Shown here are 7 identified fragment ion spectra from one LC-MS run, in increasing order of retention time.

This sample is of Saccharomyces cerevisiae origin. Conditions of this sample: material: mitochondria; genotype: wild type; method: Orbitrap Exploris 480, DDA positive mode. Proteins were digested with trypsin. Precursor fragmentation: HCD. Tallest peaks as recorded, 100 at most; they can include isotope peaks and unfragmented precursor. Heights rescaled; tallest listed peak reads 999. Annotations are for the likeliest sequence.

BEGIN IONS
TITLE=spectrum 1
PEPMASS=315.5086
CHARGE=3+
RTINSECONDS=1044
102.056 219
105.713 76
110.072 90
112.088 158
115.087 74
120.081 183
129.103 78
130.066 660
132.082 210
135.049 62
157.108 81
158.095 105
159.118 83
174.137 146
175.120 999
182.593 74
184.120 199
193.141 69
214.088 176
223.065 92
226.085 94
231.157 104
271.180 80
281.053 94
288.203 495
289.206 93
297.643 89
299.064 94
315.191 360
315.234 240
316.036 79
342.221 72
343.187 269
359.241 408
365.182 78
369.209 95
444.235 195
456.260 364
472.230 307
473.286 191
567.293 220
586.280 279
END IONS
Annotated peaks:
* 175.120 = y_1+
* 288.203 = y_2+
* 359.241 = y_3+
* 473.286 = y_4+
* 343.187 = b_2+
* 472.230 = b_3+
* 586.280 = b_4+
* 157.108 = y_1-H2O+
* 158.095 = y_1-NH3+
* 271.180 = y_2-NH3+
* 456.260 = y_4-NH3+
* 444.235 = a_3+
* 102.056 = immonium E
* 112.088 = immonium R-NH3
* 289.206 = y_2+ iso1
Interpretation: RWENALR
Estimated confidence: 0.99

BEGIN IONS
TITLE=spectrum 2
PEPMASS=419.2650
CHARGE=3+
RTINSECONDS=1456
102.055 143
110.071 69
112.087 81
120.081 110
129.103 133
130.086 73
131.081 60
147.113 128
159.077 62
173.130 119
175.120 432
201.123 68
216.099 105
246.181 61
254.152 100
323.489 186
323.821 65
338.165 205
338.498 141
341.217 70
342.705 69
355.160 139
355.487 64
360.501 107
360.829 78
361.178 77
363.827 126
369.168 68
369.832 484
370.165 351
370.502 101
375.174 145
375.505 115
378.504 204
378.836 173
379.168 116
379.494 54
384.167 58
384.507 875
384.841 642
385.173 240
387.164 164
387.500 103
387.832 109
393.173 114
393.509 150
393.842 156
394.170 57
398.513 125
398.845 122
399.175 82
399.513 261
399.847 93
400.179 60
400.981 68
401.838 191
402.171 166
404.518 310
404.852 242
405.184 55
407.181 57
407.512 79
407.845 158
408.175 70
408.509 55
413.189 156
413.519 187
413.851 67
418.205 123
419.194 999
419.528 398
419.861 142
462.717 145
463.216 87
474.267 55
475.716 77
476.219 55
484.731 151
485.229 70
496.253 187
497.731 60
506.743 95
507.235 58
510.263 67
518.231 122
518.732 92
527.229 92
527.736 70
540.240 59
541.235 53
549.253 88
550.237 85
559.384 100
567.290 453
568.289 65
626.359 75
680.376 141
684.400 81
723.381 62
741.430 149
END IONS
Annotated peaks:
* 147.113 = y_1+
* 246.181 = y_2+
* 559.384 = y_5+
* 626.359 = b_6+
* 129.103 = y_1-H2O+
* 130.086 = y_1-NH3+
* 120.081 = b_2-H2O++
* 510.263 = b_5-NH3+
* 680.376 = b_7-NH3+
Interpretation: KQVGNVATVLVK
Estimated confidence: 0.90

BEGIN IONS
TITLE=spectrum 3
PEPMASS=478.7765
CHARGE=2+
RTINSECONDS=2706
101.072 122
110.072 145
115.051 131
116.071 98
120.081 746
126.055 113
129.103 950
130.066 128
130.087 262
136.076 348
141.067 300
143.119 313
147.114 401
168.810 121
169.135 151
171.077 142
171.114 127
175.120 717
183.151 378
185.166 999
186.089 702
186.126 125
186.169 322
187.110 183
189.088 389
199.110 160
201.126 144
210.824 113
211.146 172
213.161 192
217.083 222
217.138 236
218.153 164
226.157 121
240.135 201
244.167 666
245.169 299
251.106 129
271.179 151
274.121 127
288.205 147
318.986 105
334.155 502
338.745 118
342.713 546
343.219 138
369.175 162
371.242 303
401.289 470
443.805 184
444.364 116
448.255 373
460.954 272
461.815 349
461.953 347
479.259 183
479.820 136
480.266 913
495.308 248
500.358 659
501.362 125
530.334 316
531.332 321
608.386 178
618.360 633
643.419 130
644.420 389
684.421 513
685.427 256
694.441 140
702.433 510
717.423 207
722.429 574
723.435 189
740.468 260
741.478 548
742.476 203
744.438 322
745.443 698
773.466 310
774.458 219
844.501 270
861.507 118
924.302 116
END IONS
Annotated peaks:
* 175.120 = y_1+
* 288.205 = y_2+
* 401.289 = y_3+
* 530.334 = y_4+
* 643.419 = y_5+
* 740.468 = y_6+
* 217.083 = b_2+
* 271.179 = y_2-NH3+
* 189.088 = a_2+
Interpretation: SEPLELIR
Estimated confidence: 0.90

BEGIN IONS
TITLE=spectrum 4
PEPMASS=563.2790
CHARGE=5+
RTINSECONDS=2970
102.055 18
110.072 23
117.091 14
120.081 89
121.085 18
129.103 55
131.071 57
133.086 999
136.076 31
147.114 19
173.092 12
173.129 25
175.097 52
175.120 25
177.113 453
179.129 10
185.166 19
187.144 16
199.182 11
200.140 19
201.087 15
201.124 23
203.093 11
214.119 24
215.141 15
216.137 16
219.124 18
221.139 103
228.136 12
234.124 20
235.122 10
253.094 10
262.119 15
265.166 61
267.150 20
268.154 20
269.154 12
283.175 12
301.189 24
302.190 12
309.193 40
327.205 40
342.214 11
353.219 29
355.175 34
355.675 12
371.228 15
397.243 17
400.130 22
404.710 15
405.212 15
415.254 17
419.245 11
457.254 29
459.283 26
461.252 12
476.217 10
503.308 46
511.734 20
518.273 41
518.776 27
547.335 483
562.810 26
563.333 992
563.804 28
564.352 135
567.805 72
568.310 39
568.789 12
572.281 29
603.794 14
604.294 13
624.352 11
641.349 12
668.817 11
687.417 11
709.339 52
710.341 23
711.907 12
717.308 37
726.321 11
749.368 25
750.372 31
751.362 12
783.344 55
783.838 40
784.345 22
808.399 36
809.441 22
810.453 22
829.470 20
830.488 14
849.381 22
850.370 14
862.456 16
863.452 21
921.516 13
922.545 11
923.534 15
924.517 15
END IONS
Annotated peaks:
* 175.120 = y_1+
* 457.254 = y_4+
* 572.281 = y_5+
* 709.339 = y_6+
* 355.175 = y_6++
* 808.399 = y_7+
* 404.710 = y_7++
* 461.252 = y_8++
* 518.273 = y_9++
* 567.805 = y_10++
* 624.352 = y_11++
* 216.137 = b_2+
* 173.092 = b_3++
* 717.308 = b_6+
* 476.217 = b_8++
* 511.734 = b_9++
* 603.794 = b_11++
* 783.344 = b_14++
* 102.055 = immonium E
* 110.072 = immonium H
* 355.675 = y_6++ iso1
* 405.212 = y_7++ iso1
* 518.776 = y_9++ iso1
* 568.310 = y_10++ iso1
* 604.294 = b_11++ iso1
* 710.341 = y_6+ iso1
* 783.838 = b_14++ iso1
* 784.345 = b_14++ iso2
Interpretation: SKEQEDPHAIAEDDIVNIVHDAPNR
Estimated confidence: 0.90

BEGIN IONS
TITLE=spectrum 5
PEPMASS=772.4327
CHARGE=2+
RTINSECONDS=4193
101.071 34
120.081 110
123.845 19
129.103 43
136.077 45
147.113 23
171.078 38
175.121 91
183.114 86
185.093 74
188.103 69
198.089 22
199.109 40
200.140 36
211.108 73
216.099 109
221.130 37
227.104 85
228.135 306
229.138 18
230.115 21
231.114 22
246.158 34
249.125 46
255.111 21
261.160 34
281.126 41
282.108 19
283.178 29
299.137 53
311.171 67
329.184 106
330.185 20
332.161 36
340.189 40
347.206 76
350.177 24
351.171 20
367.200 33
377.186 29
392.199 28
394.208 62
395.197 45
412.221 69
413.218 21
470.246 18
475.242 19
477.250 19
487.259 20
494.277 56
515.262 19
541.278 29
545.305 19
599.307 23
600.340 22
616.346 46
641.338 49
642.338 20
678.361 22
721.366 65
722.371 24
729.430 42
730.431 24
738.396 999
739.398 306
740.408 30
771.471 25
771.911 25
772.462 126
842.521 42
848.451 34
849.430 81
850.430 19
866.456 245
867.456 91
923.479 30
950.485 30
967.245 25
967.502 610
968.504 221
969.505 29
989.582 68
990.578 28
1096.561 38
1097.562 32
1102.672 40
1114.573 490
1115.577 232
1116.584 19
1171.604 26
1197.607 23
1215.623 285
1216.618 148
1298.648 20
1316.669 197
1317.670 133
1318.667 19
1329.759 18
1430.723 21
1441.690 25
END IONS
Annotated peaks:
* 147.113 = y_1+
* 261.160 = y_2+
* 545.305 = y_5+
* 616.346 = y_6+
* 729.430 = y_7+
* 842.521 = y_8+
* 989.582 = y_9+
* 1102.672 = y_10+
* 216.099 = b_2+
* 129.103 = y_1-H2O+
* 198.089 = b_2-H2O+
* 1096.561 = b_10-NH3+
* 188.103 = a_2+
* 120.081 = immonium F
* 730.431 = y_7+ iso1
* 990.578 = y_9+ iso1
* 1097.562 = b_10-NH3+ iso1
Interpretation: NTPEIFLIANVANK
Estimated confidence: 0.90

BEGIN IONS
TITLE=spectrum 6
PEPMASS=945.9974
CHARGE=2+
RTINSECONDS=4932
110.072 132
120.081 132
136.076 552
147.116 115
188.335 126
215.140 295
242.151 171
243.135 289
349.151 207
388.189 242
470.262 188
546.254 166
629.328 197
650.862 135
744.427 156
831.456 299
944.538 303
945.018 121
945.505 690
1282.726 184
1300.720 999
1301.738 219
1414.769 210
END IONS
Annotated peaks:
* 147.116 = y_1+
* 744.427 = y_6+
* 831.456 = y_7+
* 1300.720 = y_12+
* 650.862 = y_12++
* 1414.769 = y_13+
* 243.135 = b_2+
* 388.189 = b_3-H2O+
* 215.140 = a_2+
* 242.151 = internal QL
* 349.151 = internal YAN
* 470.262 = internal LLNE
* 136.076 = immonium Y
Interpretation: ELYANPTSALSQLLNEK
Estimated confidence: 0.90

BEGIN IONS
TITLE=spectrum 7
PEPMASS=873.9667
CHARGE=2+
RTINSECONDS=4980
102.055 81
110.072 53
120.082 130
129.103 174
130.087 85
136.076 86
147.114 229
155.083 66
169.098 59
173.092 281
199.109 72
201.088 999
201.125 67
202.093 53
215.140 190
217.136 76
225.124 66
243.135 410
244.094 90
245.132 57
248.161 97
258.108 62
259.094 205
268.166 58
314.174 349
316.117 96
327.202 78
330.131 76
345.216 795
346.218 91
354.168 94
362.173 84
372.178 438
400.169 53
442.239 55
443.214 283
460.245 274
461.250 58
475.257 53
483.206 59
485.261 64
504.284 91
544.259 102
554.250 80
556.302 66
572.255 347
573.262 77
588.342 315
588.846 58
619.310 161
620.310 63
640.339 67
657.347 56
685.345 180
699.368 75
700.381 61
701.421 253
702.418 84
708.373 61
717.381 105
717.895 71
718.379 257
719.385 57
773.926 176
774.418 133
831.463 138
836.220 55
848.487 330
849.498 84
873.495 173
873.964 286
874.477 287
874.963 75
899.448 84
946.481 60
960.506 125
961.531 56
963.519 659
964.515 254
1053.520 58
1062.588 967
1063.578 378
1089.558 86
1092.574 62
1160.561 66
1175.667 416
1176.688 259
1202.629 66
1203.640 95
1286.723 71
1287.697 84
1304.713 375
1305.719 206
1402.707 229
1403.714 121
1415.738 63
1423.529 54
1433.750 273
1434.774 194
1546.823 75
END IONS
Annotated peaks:
* 147.114 = y_1+
* 248.161 = y_2+
* 345.216 = y_3+
* 460.245 = y_4+
* 588.342 = y_5+
* 701.421 = y_6+
* 848.487 = y_7+
* 963.519 = y_8+
* 1062.588 = y_9+
* 1175.667 = y_10+
* 1304.713 = y_11+
* 1433.750 = y_12+
* 717.381 = y_12++
* 1546.823 = y_13+
* 773.926 = y_13++
* 201.088 = b_2+
* 314.174 = b_3+
* 443.214 = b_4+
* 572.255 = b_5+
* 685.345 = b_6+
* 899.448 = b_8+
* 1287.697 = b_11+
* 1402.707 = b_12+
* 129.103 = y_1-H2O+
* 130.087 = y_1-NH3+
* 327.202 = y_3-H2O+
* 442.239 = y_4-H2O+
* 831.463 = y_7-NH3+
* 946.481 = y_8-NH3+
* 1286.723 = y_11-H2O+
* 1415.738 = y_12-H2O+
* 708.373 = y_12-H2O++
* 554.250 = b_5-H2O+
* 173.092 = a_2+
* 657.347 = a_6+
* 873.964 = precursor++
* 199.109 = internal PT
* 215.140 = internal EL-CO
* 225.124 = internal EL-H2O
* 243.135 = internal EL
* 259.094 = internal EE
* 354.168 = internal ELE-H2O
* 362.173 = internal VDF
* 372.178 = internal ELE
* 475.257 = internal IVDF
* 485.261 = internal LEEI
* 504.284 = internal DFLK
* 102.055 = immonium E
* 120.082 = immonium F
* 202.093 = b_2+ iso1
* 346.218 = y_3+ iso1
* 461.250 = y_4+ iso1
* 573.262 = b_5+ iso1
* 702.418 = y_6+ iso1
* 964.515 = y_8+ iso1
* 1305.719 = y_11+ iso1
* 1403.714 = b_12+ iso1
Interpretation: AELEEIVDFLKDPTK
Estimated confidence: 0.99